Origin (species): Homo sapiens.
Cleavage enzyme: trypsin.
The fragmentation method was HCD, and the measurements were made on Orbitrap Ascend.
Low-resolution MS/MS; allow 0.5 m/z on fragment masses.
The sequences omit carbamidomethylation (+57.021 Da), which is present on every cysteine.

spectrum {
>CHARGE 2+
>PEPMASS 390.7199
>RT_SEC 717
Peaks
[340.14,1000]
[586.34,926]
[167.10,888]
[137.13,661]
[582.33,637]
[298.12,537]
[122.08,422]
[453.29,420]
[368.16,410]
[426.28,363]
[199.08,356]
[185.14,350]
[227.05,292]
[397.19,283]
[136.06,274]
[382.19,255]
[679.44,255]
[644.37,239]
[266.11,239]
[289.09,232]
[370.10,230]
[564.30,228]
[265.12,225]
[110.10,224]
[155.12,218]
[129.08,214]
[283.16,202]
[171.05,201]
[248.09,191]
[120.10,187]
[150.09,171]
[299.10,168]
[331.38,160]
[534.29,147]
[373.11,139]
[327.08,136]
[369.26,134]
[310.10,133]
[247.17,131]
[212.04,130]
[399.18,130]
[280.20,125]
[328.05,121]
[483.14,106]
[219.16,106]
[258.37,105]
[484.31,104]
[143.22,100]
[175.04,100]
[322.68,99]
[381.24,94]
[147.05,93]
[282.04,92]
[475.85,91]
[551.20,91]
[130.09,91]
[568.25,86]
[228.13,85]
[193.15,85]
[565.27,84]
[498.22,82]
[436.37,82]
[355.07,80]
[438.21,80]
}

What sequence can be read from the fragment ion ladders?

The precursor at m/z 390.7199 with charge 2+ has a neutral mass of 779.425 Da.

Stepping through the y ions from the C-terminus, beginning from water plus a proton (19.018):
y? 155.12: +136.10 = a gap that this step does not resolve
y? 283.16: +128.04 = K/Q
y? 453.29: +170.13 = a gap that may be A + V, or G + L/I (this step gives no order)
y? 582.33: +129.04 = E
y? 679.44: +97.11 = P
What is left from the last y ion to MH+: 100.99 = T

b ions, from the N-terminus, starting at a proton (1.007):
b2 199.08: +198.07 = a gap that may be P + T, or V + V (this step gives no order)
b4 399.18: +200.10 = a gap that may be A + E, or L/I + S, or T + V (this step gives no order)
b5 498.22: +99.04 = V
Last b -> MH+ - H2O (whole peptide): 264.20 = a gap that may be T + Y (this step gives no order)

The complement of y 453.29 lies 71.03 from b 399.18: A

Reading, N- to C-terminus: TPEAV(K/Q)(136.10 Da) (unresolved stretches are given as masses).

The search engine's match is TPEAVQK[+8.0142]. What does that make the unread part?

136.10 Da is K[+8.0142], whose residues add up to 136.109.
The whole peptide comes to 779.427 Da, against 779.425 measured.

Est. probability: 0.99
Peaks accounted for: y1-H2O at 137.13 | y1 at 155.12 | a2 at 171.05 | b2 at 199.08 | y2-NH3 at 266.11 | y2 at 283.16 | b3-H2O at 310.10 | y6 2+ at 340.14 | b4 at 399.18 | y4 at 453.29 | b5 at 498.22 | y5-H2O at 564.30 | y5 at 582.33 | y6 at 679.44